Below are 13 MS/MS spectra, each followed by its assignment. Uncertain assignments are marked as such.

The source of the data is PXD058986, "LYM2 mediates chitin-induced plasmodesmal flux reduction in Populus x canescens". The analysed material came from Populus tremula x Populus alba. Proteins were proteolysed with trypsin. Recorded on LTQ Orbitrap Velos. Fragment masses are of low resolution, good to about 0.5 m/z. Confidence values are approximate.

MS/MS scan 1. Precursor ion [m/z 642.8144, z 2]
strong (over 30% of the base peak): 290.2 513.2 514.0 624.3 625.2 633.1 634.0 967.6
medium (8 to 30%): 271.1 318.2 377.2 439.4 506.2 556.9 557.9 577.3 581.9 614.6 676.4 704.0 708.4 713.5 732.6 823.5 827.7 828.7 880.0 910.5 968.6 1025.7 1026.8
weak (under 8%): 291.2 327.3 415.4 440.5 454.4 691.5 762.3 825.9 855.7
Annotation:
ion	m/z
y2	290.2
b2	318.2
y3	377.2
y4	506.2
y5	577.3
precursor-H2O++	634.0
y6	676.4
b6-NH3	691.5
b6	708.4
y7	823.5
y8	910.5
y9	967.6
y9 13C	968.6
Top hit: [Carbamidomethyl]-FLGSFVAESDR (tentative, 55%)

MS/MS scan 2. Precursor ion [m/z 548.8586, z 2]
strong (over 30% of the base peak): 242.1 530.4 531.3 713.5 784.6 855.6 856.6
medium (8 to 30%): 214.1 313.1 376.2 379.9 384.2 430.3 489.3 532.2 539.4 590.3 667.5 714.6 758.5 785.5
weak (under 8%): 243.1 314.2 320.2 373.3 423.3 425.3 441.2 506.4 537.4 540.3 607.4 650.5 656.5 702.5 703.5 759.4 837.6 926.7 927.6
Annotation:
ion	m/z
a2	214.1
b2	242.1
b3	313.1
y3	373.3
b4	384.2
b5-H2O	423.3
y4	430.3
b5	441.2
b6-NH3	537.4
y6	656.5
b7	667.5
y7	713.5
y7 13C	714.6
y8	784.6
y8 13C	785.5
b9	837.6
y9	855.6
y9 13C	856.6
y10	926.7
y10 13C	927.6
Top hit: [Carbamidomethyl]-LAAAGILGILK (leaning, 75%)

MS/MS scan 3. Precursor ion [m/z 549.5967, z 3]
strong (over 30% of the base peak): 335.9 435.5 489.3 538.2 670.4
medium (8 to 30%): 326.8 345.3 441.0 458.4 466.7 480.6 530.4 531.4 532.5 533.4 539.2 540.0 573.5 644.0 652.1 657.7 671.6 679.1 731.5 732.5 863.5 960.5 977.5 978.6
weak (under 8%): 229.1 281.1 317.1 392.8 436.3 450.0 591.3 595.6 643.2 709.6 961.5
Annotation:
ion	m/z
b3	317.1
y6++	335.9
y3	345.3
y7++	392.8
y8-H2O++	441.0
y8++	450.0
y4	458.4
b9++	489.3
b10++	538.2
y5	573.5
b11++	595.6
b12++	652.1
y6	670.4
y6 13C	671.6
b8	863.5
b9	977.5
b9 13C	978.6
Top hit: SN[Deamidated]NFDGLNNPDIVAR (tentative, 50%); or SNN[Deamidated]FDGLNNPDIVAR (tentative, 40%)
Same sequence; the site is what is uncertain.

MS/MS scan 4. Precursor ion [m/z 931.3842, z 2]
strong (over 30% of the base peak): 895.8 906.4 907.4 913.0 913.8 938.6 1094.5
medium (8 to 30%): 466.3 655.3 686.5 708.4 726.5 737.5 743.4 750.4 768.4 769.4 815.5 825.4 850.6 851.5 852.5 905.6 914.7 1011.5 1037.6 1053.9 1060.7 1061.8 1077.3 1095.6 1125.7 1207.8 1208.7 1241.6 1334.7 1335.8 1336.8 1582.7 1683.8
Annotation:
ion	m/z
b5	655.3
y6 or b6-H2O	750.4
b6	768.4
b7	825.4
y7	851.5
y7 13C	852.5
b8-H2O	906.4
b8-H2O 13C	907.4
y8	938.6
b9	1011.5
y9	1037.6
y10	1094.5
y10 13C	1095.6
y11	1207.8
y11 13C	1208.7
b11	1241.6
b14	1582.7
b15	1683.8
Top hit: DYC[Carbamidomethyl]SQ[Deamidated]LGVSTENNLTC[Carbamidomethyl] (fairly confident, 95%)
Share of listed intensity explained: 50%
Order taken from the database: D1-Q5, T10-E11, N12-L14

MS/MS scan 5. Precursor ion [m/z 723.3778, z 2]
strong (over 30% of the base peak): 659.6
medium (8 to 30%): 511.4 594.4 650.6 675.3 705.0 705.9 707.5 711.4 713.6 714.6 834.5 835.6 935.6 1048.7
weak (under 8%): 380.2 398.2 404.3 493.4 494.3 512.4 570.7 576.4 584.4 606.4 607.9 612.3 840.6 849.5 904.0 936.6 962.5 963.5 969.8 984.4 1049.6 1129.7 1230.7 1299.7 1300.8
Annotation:
ion	m/z
b5-H2O	380.2
b5	398.2
y4	404.3
b6-H2O	493.4
b6	511.4
b6 13C	512.4
a7	584.4
b7-H2O	594.4
y6	606.4
b7	612.3
y13-H2O++	650.6
y13++	659.6
b8-H2O	707.5
precursor-H2O++	714.6
y8	834.5
y8 13C	835.6
b9	840.6
y9	935.6
y9 13C	936.6
y10	1048.7
y10 13C	1049.6
b12	1129.7
y13-NH3	1300.8
Top hit: GAPTALTIDS[Formyl]SSAVK (tentative, 40%); or GAPTALTIDSS[Formyl]SAVK (tentative, 40%); or GAPTALTIDSSS[Formyl]AVK (doubtful, 5%)
Same sequence; the site is what is uncertain.

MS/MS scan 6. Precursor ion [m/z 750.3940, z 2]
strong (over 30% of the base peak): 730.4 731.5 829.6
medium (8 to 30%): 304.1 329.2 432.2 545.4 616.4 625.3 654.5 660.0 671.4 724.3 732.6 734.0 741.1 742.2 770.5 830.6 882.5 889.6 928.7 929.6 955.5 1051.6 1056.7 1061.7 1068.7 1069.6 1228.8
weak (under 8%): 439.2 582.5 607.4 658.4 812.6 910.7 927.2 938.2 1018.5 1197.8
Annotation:
ion	m/z
y2	304.1
y3	432.2
y4	545.4
y5	616.4
b7	671.4
y6	730.4
b8	770.5
y7-NH3	812.6
y7	829.6
y7 13C	830.6
y8-H2O	910.7
y8	928.7
y8 13C	929.6
b10	955.5
b11-NH3	1051.6
y9	1056.7
b11	1068.7
b11 13C	1069.6
Top hit: [Formyl]-ASSVAQVVNALQER (tentative, 50%); or AS[Formyl]SVAQVVNALQER (doubtful, 20%); or ASS[Formyl]VAQVVNALQER (doubtful, 20%)
Same sequence; the site is what is uncertain.

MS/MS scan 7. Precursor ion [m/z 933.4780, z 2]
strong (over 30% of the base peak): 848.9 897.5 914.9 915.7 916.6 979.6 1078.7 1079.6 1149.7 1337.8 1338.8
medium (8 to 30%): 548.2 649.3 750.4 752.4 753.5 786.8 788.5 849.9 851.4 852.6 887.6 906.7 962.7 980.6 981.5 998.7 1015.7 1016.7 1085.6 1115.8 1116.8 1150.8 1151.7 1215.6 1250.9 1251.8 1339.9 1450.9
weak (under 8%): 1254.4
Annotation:
ion	m/z
y6	750.4
b8	788.5
y7	851.4
y7 13C	852.6
b9	887.6
y8	979.6
y8 13C	980.6
b10-NH3	998.7
b10	1015.7
y9	1078.7
y9 13C	1079.6
b11	1116.8
y10	1149.7
y10 13C	1150.8
y11	1250.9
y11 13C	1251.8
y12	1337.8
y12 13C	1338.8
y13	1450.9
Top hit: LSSQISTAVQTTTE[Carbamidomethyl]NTK (leaning, 70%)

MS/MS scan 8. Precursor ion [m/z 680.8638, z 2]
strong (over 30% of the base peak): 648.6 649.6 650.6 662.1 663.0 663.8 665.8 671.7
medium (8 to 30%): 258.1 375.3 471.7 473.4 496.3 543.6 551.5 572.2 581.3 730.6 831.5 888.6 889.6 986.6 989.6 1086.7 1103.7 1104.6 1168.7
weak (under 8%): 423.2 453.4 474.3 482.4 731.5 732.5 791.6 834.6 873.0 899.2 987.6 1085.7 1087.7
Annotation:
ion	m/z
b2	258.1
y3	375.3
b4	473.4
y11-H2O++	543.6
precursor-H2O++	671.7
y7	730.6
y8	831.5
y9	888.6
y9 13C	889.6
b10	986.6
b10 13C	987.6
y10	989.6
y11-H2O	1085.7
y11	1103.7
y11 13C	1104.6
b12-H2O	1168.7
Top hit: [Carbamidomethyl]-VTNTGTGAQVTVR (leaning, 65%)

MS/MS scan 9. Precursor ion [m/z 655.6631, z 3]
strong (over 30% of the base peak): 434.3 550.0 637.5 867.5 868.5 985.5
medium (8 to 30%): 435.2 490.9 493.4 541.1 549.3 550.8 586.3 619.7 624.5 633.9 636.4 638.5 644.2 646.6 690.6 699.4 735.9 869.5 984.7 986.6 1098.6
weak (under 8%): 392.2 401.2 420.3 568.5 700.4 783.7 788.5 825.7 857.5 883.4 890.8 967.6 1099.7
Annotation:
ion	m/z
y4	392.2
b9-H2O++	420.3
y8++	434.3
y9++	490.9
b10++	493.4
b11-H2O++	541.1
b11++	550.0
b6	586.3
y12++ or b13++	633.9
y13++	690.6
y6 or b7	699.4
y15++	783.7
b9	857.5
y8	867.5
y8 13C	868.5
b10-H2O	967.6
b10	985.5
b10 13C	986.6
b11	1098.6
b11 13C	1099.7
Top hit: LASQN[Deamidated]ALSAQLPAFC[Carbamidomethyl]SSAK (tentative, 50%); or LASQ[Deamidated]NALSAQLPAFC[Carbamidomethyl]SSAK (doubtful, 30%)
Same sequence; the site is what is uncertain.

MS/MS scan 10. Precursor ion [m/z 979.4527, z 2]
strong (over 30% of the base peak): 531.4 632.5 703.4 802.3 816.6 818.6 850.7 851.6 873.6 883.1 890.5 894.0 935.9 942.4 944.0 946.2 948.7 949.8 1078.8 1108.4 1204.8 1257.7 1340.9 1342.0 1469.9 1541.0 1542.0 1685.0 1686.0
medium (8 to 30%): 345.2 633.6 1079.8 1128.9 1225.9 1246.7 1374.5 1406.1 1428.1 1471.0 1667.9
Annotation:
ion	m/z
y3	345.2
y5	531.4
y6	632.5
y6 13C	633.6
y7	703.4
y8	850.7
y10	1078.8
y10 13C	1079.8
b10	1108.4
y11	1225.9
y12	1340.9
y12 13C	1342.0
y13	1469.9
y13 13C	1471.0
y14	1541.0
y14 13C	1542.0
y16-NH3	1667.9
y16	1685.0
y16 13C	1686.0
Top hit: C[Propionamide]VGSAEDM[Oxidation]IDFATSVLGR (leaning, 70%)

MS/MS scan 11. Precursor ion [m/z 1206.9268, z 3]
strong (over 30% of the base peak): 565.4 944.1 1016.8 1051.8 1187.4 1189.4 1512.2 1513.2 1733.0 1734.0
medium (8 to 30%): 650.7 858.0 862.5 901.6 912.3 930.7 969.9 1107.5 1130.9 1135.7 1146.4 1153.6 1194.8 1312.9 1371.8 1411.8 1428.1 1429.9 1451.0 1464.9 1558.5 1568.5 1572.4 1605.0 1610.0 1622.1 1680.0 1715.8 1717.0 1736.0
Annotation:
ion	m/z
b6-H2O or y10++	565.4
b16-H2O++	858.0
y16++	862.5
y8	901.6
b9	930.7
y17++	944.1
y9	1016.8
b21++	1135.7
b13	1371.8
b27-H2O++	1451.0
y13	1464.9
y28-H2O++	1558.5
y15-H2O	1605.0
b16	1733.0
b16 13C	1734.0
Top hit: QSQAAPFTVAEQIM[Oxidation]TIYTGTN[Deamidated]GYLDSLEIGQVR (fairly confident, 85%)
Share of listed intensity explained: 43%
Order taken from the database: Q1-V9, A10-I13, M14-I16, T18-T20, G22-L24, S26-R33

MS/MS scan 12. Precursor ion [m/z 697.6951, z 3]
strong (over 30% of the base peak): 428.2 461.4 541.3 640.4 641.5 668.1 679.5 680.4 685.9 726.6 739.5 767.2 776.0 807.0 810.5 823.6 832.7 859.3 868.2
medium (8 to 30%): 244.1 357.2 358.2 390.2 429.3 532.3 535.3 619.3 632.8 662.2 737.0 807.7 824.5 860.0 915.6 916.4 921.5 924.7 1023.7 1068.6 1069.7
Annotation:
ion	m/z
b2	244.1
b3	357.2
y3	390.2
b4	428.2
b4 13C	429.3
y4 or y9++	461.4
y5	532.3
b5	541.3
y6	619.3
b6	640.4
y12++	641.5
y14++	726.6
b14++	737.0
b7	739.5
y15++	776.0
b16-H2O++	807.0
b8	810.5
y16++	832.7
y17++	868.2
y18-H2O++	915.6
y9	921.5
y18++ or b9	924.7
b10	1023.7
y10	1068.6
y10 13C	1069.7
Top hit: [Formyl]-SQIALVVANVFSNTSAAENK (leaning, 80%); or S[Formyl]QIALVVANVFSNTSAAENK (doubtful, 5%)
Same sequence; the site is what is uncertain.

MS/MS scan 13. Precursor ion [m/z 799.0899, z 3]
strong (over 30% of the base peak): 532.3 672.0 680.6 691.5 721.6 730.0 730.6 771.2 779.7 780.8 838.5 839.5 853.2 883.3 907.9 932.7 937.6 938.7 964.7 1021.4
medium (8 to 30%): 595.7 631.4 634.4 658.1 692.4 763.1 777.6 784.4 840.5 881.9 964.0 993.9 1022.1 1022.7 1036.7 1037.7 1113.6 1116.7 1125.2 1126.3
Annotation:
ion	m/z
b11++ or y12-NH3++	595.7
y6	634.4
b13++	680.6
y7	691.5
y7 13C	692.4
b14++	730.0
b15++	779.7
y8	838.5
y8 13C	839.5
b16++	853.2
b17++	881.9
y17++	907.9
y9	937.6
y9 13C	938.7
y18++	964.0
y19++	1021.4
y10	1036.7
y10 13C	1037.7
b22++	1125.2
Top hit: GIALNLENENVGIVVFGSDTAIK + a sodium ion in place of a proton (+21.982 Da) (site open) (tentative, 40%)